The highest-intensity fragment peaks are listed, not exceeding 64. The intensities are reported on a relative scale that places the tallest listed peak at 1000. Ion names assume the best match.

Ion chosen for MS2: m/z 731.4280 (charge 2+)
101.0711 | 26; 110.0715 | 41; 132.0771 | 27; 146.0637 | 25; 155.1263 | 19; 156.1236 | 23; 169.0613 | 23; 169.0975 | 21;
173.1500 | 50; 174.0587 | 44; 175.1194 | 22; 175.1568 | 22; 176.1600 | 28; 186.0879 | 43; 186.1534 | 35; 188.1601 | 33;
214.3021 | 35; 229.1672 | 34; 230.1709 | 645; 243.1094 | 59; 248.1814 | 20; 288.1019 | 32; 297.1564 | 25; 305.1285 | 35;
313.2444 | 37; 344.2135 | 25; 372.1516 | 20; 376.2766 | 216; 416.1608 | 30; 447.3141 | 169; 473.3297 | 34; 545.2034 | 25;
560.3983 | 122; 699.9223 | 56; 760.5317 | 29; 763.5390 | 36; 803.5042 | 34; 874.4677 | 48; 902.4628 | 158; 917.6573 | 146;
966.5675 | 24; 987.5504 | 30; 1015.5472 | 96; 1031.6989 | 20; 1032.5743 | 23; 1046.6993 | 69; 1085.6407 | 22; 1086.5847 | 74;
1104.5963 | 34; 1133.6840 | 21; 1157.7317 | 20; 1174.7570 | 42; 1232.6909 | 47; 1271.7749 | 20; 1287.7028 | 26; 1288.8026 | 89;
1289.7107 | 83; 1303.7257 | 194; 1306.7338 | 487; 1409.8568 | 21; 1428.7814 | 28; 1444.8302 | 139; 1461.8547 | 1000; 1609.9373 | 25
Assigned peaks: 101.0711 [immonium Q]; 146.0637 [a1]; 174.0587 [b1]; 230.1709 [tag ion]; 288.1019 [b2]; 372.1516 [internal NQE]; 376.2766 [y1]; 416.1608 [b3]; 447.3141 [y2]; 545.2034 [b4]; 560.3983 [y3]; 874.4677 [a5]; 902.4628 [b5]; 917.6573 [y4]; 987.5504 [a6]; 1015.5472 [b6]; 1046.6993 [y5]; 1086.5847 [b7]; 1157.7317 [y6-NH3]; 1174.7570 [y6]; 1271.7749 [y7-NH3]; 1288.8026 [y7]; 1461.8547 [p]
Possible peptides:
1. (+42.01)-MNQEK(+229.16)LAK(+229.16) (99%)
Mods: acetylation on the N-terminus, a TMT 6/10/11-plex tag on K5 and a TMT 6/10/11-plex tag on K8; Elemental formula: C58[13C]8H114N14[15N]2O18S; Matched intensity: 61%; Cleavages seen: 7 of 7; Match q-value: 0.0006; Residues whose order the peaks leave open: none

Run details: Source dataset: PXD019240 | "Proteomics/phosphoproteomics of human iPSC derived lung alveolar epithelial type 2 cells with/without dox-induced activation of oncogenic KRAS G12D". Sample organism: Homo sapiens. Sample details: strain: iPSC line with NKX2-1 GFP and SFTPC tdTomato reporters; material: iPSC-derived alveolar epithelial type 2 cells; genotype: doxycycline-inducible KRAS G12D in AAVS1; extract: whole proteome; tmt mix: doxycycline vs vehicle. Enzyme used for proteolysis: trypsin. Instrument used: Q Exactive HF-X. Note that fragments of known charge are reported as if singly charged.